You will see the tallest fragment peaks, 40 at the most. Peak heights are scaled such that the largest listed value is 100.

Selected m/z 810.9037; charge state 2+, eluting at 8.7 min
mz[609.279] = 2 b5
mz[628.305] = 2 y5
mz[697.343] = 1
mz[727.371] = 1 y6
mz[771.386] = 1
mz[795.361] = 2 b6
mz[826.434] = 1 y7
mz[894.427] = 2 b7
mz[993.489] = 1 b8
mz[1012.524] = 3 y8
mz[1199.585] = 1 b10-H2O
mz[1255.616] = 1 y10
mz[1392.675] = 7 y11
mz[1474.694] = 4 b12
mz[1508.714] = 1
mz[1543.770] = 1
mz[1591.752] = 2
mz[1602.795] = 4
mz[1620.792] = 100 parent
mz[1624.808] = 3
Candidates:
- LDHGWWVVSHEQK, almost certain
Modified residues: none
Theoretical neutral mass: 1619.7845 Da
Intensity explained: 91%
Cleavages seen: 7 of 12
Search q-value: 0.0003
Protein: NAD-capped RNA hydrolase NudC (nudC, Q8X6X7)
Location: 8-20
Protein's organism: Escherichia coli
Neutral mass: 1619.793 Da
Residues whose order the peaks leave open: L1-D2, G4-W5, S9-Q12

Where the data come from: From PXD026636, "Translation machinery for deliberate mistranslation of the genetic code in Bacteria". Sample from Escherichia coli. The study examines whether an unusual prolyl-tRNA synthetase isoform (ProRSx) and its tRNA (tRNAProA), found mainly in plant-pathogenic Streptomyces, let cells read GCU alanine codons as proline. A GFP-mCherry reporter protein was purified from Escherichia coli and analysed by mass spectrometry to detect Ala→Pro substitutions. Sample conditions: material: affinity-purified GFP-mCherry reporter protein; extract: trypsin and chymotrypsin digest. Protein cleavage by trypsin. Instrument | timsTOF Pro.